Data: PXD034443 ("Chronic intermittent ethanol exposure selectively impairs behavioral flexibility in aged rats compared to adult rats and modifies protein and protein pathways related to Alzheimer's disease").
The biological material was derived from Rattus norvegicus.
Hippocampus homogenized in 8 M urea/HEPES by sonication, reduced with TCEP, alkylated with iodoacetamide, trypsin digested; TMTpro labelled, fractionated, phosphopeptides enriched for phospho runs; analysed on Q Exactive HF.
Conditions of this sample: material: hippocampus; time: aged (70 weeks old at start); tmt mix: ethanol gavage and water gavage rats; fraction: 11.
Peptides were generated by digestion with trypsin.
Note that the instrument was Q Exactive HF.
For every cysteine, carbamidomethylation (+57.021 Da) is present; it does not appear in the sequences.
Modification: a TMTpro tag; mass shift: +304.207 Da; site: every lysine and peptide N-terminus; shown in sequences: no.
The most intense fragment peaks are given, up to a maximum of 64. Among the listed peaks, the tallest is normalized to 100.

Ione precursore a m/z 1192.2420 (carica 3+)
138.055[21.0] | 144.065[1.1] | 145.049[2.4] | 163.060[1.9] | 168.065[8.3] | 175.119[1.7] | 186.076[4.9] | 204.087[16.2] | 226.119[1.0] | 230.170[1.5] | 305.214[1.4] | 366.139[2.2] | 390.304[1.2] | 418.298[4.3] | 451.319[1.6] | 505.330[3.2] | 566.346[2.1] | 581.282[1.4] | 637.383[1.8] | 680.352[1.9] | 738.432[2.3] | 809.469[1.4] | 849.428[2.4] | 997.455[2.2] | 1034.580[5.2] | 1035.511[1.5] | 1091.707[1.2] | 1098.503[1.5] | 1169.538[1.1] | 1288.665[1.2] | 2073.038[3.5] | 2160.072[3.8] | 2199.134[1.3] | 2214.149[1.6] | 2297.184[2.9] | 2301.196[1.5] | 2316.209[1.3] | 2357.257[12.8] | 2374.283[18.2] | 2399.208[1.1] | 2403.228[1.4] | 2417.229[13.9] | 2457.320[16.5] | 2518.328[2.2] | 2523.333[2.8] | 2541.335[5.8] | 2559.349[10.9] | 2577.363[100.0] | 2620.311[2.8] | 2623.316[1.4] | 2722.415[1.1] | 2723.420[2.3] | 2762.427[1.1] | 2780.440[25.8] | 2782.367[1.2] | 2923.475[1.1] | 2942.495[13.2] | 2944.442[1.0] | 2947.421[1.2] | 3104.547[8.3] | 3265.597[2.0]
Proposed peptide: ISPGKN(HexNAc2Hex4Fuc1)ATGMEVGWYR
Estimated probability: 0.90
PTMs: an N-glycan of composition HexNAc2Hex4Fuc1 on N6; Precursor mass error: +0.1 ppm; Explained intensity: 67%; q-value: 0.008; Source protein: Myelin-oligodendrocyte glycoprotein (Mog, Q63345); Protein positions: 53-68; Species: Rattus norvegicus; Neutral mass: 3573.704 Da; Residues the ladder does not order: P3-K5, G9-E11, G13-Y15
Matched peaks:
138.06,HexNAc fragment oxonium
144.07,HexNAc fragment oxonium
168.07,HexNAc-2H2O oxonium
175.12,y1
186.08,HexNAc-H2O oxonium
204.09,HexNAc oxonium
305.21,cleaved tag
366.14,HexHexNAc oxonium
390.30,a1
418.30,b1
505.33,b2
581.28,y4
680.35,y5
997.46,y8
1035.51,Y4^3
1091.71,b5
1098.50,y9
1169.54,y10
2374.28,Y0
2577.36,Y1
2723.42,Y1+Fuc
2780.44,Y2
2942.50,Y3
3104.55,Y4